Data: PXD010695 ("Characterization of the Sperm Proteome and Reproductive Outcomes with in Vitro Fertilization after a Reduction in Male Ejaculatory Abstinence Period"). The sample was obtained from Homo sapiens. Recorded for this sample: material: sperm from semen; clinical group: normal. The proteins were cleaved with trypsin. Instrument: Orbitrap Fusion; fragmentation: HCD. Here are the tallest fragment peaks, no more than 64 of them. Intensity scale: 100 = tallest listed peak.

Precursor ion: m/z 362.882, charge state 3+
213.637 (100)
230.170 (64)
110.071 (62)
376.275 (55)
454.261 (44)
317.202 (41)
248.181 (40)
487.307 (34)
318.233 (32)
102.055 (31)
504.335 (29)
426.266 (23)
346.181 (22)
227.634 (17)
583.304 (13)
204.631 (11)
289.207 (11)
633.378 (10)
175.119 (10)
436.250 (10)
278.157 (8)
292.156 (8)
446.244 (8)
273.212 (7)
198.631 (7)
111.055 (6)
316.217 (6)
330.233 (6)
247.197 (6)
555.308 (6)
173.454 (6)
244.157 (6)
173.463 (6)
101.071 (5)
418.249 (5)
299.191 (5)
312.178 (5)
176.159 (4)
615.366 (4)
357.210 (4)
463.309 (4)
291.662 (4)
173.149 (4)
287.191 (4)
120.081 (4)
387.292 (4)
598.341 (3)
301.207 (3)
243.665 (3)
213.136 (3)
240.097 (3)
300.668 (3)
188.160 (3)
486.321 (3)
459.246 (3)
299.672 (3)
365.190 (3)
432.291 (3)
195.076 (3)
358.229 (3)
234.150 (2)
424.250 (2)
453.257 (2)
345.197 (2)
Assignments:
y1 +K[+229.1629]: 376.275
y2 +Q: 504.335
y3 +E: 633.378
b4: 454.261
b5 +E: 583.304
y2-H2O: 486.321
y2-NH3: 487.307
y2-NH3^2: 244.157
y3-H2O: 615.366
b4-H2O: 436.250
prec-NH3^3: 357.210
immonium Q: 101.071
immonium E: 102.055
intact tag: 230.170
Top candidate: [+42.0106]-NALLEQK[+229.1629] (70%)
Neutral mass: 1085.624 Da